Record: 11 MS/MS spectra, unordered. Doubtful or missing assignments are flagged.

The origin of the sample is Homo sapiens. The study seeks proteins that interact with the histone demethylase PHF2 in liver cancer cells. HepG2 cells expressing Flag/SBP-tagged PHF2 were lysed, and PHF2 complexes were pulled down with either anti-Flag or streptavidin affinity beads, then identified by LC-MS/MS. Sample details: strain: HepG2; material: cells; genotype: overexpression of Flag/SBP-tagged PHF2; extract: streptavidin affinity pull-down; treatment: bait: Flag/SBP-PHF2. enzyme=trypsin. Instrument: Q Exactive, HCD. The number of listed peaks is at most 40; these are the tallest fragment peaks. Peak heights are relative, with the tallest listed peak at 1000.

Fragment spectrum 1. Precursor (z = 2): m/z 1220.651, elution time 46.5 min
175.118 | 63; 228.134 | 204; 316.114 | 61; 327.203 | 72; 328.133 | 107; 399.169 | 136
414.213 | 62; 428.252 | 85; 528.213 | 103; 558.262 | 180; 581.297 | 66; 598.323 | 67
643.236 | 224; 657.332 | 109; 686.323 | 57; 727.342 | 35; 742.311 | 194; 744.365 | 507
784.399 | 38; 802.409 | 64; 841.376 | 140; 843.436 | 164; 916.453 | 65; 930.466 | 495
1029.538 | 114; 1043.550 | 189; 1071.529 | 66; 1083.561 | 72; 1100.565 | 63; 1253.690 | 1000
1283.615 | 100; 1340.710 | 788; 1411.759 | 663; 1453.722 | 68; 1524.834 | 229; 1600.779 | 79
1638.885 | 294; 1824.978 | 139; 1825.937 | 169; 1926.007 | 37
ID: LNVTSTWNLASPLLSVSVD(-h2o)GTQR
Probability: 0.80
Also possible: LNVTSTWNLASPLLSVSVDGT(-h2o)QR, 0.05
The peaks do not settle the modification site.
Neutral mass: 2439.287 Da
Explained peaks for the first candidate:
175.118	y1
228.134	b2
327.203	b3
414.213	int(WNL)
428.252	b4
558.262	y5
598.323	b6-H2O
657.332	y6
727.342	y7-NH3
744.365	y7
784.399	b7-H2O
802.409	b7
843.436	y8
916.453	b8
930.466	y9
1029.538	b9
1043.550	y10
1083.561	b10-NH3
1100.565	b10
1253.690	y12
1340.710	y13
1411.759	y14
1524.834	y15
1638.885	y16
1824.978	y17
1926.007	y18

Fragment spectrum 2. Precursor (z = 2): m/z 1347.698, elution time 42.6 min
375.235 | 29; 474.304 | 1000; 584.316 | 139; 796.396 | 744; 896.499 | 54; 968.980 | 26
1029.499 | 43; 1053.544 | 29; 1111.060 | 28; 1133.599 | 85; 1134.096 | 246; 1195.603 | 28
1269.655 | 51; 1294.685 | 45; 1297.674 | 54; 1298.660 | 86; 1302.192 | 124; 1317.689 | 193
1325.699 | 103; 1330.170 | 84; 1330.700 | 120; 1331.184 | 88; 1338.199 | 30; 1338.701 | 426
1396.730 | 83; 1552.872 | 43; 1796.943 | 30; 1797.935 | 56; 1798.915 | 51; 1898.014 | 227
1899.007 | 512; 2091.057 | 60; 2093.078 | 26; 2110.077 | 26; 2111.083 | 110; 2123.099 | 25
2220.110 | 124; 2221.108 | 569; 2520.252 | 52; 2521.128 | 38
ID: VQAERPDTMLGVVC(cam)GALHVADVSLR as its M+1 isotope
Probability: 0.90
Cleavages seen: 9 of 24
Neutral mass: 2693.381 Da (M+1 peak)
Explained peaks:
375.235	y3
474.304	y4
584.316	b5
796.396	b7
896.499	y8
1133.599	y21++
1134.096	y21++ 13C
1297.674	b12
1338.199	prec-H2O++
1338.701	prec-NH3++
1396.730	b13
1796.943	y17
1797.935	y17 13C
1898.014	y18
1899.007	y18 13C
2093.078	y20-NH3
2110.077	y20
2111.083	y20 13C
2220.110	b21
2221.108	b21 13C

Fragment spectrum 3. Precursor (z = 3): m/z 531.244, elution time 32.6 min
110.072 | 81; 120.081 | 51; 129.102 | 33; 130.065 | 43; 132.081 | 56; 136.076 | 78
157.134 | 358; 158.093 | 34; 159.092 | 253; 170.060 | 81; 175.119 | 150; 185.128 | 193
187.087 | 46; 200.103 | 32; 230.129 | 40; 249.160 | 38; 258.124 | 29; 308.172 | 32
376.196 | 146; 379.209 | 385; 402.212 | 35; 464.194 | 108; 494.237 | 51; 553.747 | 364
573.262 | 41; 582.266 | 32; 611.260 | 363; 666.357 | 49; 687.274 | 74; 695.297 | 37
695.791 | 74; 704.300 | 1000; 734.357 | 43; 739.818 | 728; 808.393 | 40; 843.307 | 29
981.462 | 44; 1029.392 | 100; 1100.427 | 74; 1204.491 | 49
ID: IAWDD(-h2o)EETRDGFR
Probability: 0.70
Also possible: IAWDDE(-h2o)ETRDGFR, 0.10; IAWDDEE(-h2o)TRDGFR, 0.10
The peaks do not settle the modification site.
Neutral mass: 1590.710 Da
Explained peaks for the first candidate:
120.081	imm. F
157.134	a2
158.093	y1-NH3
159.092	imm. W
175.119	y1
185.128	b2
230.129	int(AW-CO)
258.124	int(AW)
376.196	y6++
379.209	y3
494.237	y4
553.747	y9++
611.260	y10++
695.297	y11-H2O++
695.791	y11-NH3++
704.300	y11++
734.357	y6-NH3
739.818	y12++
1204.491	y10-NH3

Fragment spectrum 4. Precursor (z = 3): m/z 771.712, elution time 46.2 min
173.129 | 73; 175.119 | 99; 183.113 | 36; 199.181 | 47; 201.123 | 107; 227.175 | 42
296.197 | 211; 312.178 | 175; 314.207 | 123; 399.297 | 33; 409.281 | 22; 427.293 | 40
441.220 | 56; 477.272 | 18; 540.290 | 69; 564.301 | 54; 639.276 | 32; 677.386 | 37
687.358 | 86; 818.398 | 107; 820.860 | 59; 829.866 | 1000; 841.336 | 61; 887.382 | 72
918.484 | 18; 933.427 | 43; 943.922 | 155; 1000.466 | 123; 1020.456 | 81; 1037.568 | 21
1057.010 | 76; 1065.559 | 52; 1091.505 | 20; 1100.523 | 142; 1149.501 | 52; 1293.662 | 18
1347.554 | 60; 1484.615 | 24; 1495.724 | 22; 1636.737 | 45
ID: ISLLLDPGSFVESDMFVEHR + a sodium ion in place of a proton (+21.982 Da) (site open)
Probability: 0.90
Neutral mass: 2312.114 Da
Explained peaks:
173.129	a2
175.119	y1
183.113	b2-H2O
199.181	int(LL-CO)
201.123	b2
227.175	int(LL)
296.197	b3-H2O
312.178	y2
314.207	b3
399.297	a4
409.281	b4-H2O
427.293	b4
441.220	y3
477.272	int(LLLD(na))
540.290	y4
677.386	b6
687.358	y5
818.398	y6
887.382	y15++
918.484	b9
933.427	y7
943.922	y16++
1000.466	y17++
1020.456	y8
1037.568	a10
1057.010	y18++
1065.559	b10
1100.523	y19++
1149.501	y9
1293.662	b12
1495.724	b14
1636.737	y14

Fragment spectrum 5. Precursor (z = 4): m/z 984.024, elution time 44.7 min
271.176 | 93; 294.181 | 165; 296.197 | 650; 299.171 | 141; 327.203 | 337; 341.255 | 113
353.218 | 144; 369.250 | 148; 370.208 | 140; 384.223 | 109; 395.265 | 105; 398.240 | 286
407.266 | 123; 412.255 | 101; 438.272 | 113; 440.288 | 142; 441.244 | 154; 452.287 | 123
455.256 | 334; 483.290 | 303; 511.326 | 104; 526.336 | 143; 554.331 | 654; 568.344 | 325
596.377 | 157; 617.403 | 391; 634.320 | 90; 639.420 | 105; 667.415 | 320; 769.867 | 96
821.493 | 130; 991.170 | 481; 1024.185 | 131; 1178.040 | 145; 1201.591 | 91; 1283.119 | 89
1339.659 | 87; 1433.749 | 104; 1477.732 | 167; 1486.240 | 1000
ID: unassigned
Neutral mass: 3932.067 Da

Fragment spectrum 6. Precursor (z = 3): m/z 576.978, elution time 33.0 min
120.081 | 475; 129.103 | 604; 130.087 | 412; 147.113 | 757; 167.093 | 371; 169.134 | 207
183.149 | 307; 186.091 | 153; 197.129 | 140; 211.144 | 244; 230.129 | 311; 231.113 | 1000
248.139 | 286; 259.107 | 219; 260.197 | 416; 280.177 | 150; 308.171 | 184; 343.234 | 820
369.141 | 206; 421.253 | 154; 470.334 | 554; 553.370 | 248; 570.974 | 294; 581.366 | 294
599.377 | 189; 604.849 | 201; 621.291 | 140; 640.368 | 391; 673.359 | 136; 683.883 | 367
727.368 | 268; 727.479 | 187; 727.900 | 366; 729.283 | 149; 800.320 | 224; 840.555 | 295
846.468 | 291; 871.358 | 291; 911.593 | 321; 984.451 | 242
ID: QFSSAD(-h2o)EAALKEPIIK
Probability: 0.80
Also possible: QFSSADE(-h2o)AALKEPIIK, 0.10
The peaks do not settle the modification site.
Neutral mass: 1727.912 Da
Explained peaks for the first candidate:
120.081	imm. F
129.103	y1-H2O
130.087	y1-NH3
147.113	y1
183.149	int(PI-CO)
211.144	int(PI)
248.139	a2
259.107	b2-NH3
260.197	y2
369.141	int(AD(-h2o)EA)
470.334	y4
570.974	prec-H2O+++
581.366	y5-H2O
599.377	y5
604.849	y11++
621.291	b12-H2O++
640.368	y12++
683.883	y13++
727.479	y6
729.283	b7-H2O
800.320	b8-H2O
840.555	y7
871.358	b9-H2O
911.593	y8
984.451	b10-H2O

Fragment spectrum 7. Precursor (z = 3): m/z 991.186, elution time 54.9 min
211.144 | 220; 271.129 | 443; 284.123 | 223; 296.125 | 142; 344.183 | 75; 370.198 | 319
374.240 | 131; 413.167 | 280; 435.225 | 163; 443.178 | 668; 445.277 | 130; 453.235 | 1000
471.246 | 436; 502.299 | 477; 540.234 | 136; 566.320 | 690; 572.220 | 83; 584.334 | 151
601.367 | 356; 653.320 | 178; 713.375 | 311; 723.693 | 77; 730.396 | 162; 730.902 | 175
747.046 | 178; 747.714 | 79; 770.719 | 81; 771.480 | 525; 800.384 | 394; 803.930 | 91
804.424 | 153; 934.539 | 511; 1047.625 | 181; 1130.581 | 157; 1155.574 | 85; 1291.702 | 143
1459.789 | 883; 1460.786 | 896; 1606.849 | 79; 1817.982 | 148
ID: (ac)-LDVTIEPSEEPLFPADELYGIVGANLK
Probability: 0.90
Cleavages seen: 15 of 26
Neutral mass: 2970.536 Da
Explained peaks:
211.144	int(PL)
271.129	b2
284.123	int(PAD)
344.183	int(TIE)
370.198	b3
374.240	y3
413.167	int(PADE)
443.178	int(EPSE)
445.277	y4
453.235	b4-H2O
471.246	b4
502.299	y5
540.234	int(PSEEP)
566.320	b5-H2O
584.334	b5
601.367	y6
653.320	int(PSEEPL)
713.375	b6
730.396	y14++
730.902	y14++ 13C
771.480	y8
803.930	y15++
934.539	y9
1047.625	y10
1291.702	y12
1459.789	y14
1460.786	y14 13C
1606.849	y15

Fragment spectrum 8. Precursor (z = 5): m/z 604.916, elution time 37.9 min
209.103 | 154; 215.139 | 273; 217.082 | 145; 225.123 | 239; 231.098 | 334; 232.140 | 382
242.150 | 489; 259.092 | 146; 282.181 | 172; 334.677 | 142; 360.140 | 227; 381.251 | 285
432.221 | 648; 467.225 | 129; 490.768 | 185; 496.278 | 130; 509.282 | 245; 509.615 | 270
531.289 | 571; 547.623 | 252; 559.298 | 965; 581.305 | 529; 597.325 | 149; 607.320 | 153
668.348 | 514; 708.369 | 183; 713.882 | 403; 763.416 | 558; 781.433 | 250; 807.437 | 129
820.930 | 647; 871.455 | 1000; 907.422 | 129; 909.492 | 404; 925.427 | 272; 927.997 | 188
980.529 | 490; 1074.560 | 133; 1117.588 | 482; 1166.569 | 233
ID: LQVEHTVTEEITDVD(-h2o)LVHAQIHVAEGR
Probability: 0.85
Cleavages seen: 17 of 26
Neutral mass: 3019.544 Da
Explained peaks:
209.103	int(HA)
215.139	int(IT)
217.082	int(TD)
225.123	b2-NH3
231.098	int(TE)
232.140	y2
242.150	b2
259.092	int(EE)
334.677	y6++
360.140	int(TEE)
432.221	y4
467.225	int(VEHT)
490.768	y9++
509.282	y14+++
509.615	y14+++ 13C
531.289	y5
547.623	y15+++
559.298	y10++
581.305	y16+++
607.320	b5
668.348	y6
708.369	b6
713.882	y13++
763.416	y14++
781.433	y7
807.437	b7
820.930	y15++
871.455	y16++
909.492	y8
927.997	y17++
980.529	y9
1117.588	y10
1166.569	b10

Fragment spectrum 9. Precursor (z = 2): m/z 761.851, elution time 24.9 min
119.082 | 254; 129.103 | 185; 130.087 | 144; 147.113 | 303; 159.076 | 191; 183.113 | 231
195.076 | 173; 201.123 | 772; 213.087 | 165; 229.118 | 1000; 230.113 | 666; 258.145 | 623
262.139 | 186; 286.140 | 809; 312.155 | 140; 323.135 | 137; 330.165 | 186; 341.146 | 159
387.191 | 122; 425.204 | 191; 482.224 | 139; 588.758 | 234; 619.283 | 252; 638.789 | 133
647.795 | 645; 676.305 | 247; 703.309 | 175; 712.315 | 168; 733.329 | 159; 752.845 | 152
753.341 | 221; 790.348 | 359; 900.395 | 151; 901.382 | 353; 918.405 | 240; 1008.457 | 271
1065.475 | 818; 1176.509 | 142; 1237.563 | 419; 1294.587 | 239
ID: VETQFQNGH(cam)YDK
Probability: 0.70
Neutral mass: 1521.687 Da
Explained peaks:
129.103	y1-H2O
130.087	y1-NH3
147.113	y1
201.123	a2
229.118	b2
230.113	int(TQ)
262.139	y2
312.155	b3-H2O
330.165	b3
425.204	y3
588.758	y9-NH3++
619.283	y4
638.789	y10-H2O++
647.795	y10++
676.305	y5
703.309	y11-H2O++
712.315	y11++
752.845	prec-H2O++
753.341	prec-NH3++
790.348	y6
900.395	y7-H2O
901.382	y7-NH3
918.405	y7
1065.475	y8
1176.509	y9-NH3
1294.587	y10

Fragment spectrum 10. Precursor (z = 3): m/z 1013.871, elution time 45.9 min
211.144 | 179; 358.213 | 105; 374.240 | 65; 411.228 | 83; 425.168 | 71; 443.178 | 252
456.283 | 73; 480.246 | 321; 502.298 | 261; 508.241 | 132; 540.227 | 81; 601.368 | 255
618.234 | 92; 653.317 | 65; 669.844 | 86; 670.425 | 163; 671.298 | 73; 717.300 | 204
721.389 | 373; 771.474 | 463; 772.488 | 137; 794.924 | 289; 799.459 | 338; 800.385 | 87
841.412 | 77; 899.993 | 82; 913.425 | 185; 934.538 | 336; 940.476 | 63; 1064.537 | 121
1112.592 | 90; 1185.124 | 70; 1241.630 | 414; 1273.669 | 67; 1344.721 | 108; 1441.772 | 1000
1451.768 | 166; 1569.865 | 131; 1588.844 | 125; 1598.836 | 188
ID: KLDVTIEPSEEPLFPAD(-h2o)ELYGIVGANLK
Probability: 0.80
Also possible: KLDVTIEPSEEPLFPADE(-h2o)LYGIVGANLK, 0.10
The peaks do not settle the modification site.
Neutral mass: 3038.591 Da
Explained peaks for the first candidate:
211.144	int(PL)
358.213	int(PLF)
374.240	y3
443.178	int(EPSE)
456.283	b4
502.298	y5
508.241	int(PAD(-h2o)EL)
601.368	y6
653.317	int(PSEEPL)
669.844	b12++
721.389	y14++
771.474	y8
794.924	y15++
799.459	b7
899.993	y17++
934.538	y9
1112.592	b10
1241.630	b11
1344.721	y13
1441.772	y14
1451.768	b13
1588.844	y15
1598.836	b14

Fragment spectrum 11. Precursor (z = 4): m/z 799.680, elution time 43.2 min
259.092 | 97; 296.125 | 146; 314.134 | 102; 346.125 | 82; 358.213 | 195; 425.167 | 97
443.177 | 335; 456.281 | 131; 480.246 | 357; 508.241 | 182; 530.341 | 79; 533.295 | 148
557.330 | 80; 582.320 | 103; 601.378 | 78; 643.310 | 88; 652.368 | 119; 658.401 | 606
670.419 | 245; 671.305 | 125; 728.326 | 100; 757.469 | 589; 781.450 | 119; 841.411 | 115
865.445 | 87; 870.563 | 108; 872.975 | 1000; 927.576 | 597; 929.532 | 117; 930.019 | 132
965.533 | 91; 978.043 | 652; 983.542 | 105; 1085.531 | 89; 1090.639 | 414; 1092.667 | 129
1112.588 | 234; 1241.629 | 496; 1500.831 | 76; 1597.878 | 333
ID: KLDVTIEPSEEPLFPAD(-h2o)ELYGIVGANLKR
Probability: 0.75
Also possible: KLDVTIEPSEEPLFPADE(-h2o)LYGIVGANLKR, 0.10
The peaks do not settle the modification site.
Neutral mass: 3194.691 Da
Explained peaks for the first candidate:
259.092	int(EE)
296.125	int(EPS-H2O)
314.134	int(EPS)
346.125	int(SEE)
358.213	int(PLF)
443.177	int(EPSE)
456.281	b4
508.241	int(PAD(-h2o)EL)
530.341	y4
533.295	y15+++
557.330	b5
582.320	y16+++
601.378	y5
652.368	y18+++
658.401	y6
670.419	b6
671.305	int(PAD(-h2o)ELY)
757.469	y7
781.450	b7-H2O
870.563	y8
872.975	y16++
927.576	y9
965.533	b9-H2O
978.043	y18++
983.542	b9
1090.639	y10
1112.588	b10
1241.629	b11
1500.831	y14
1597.878	y15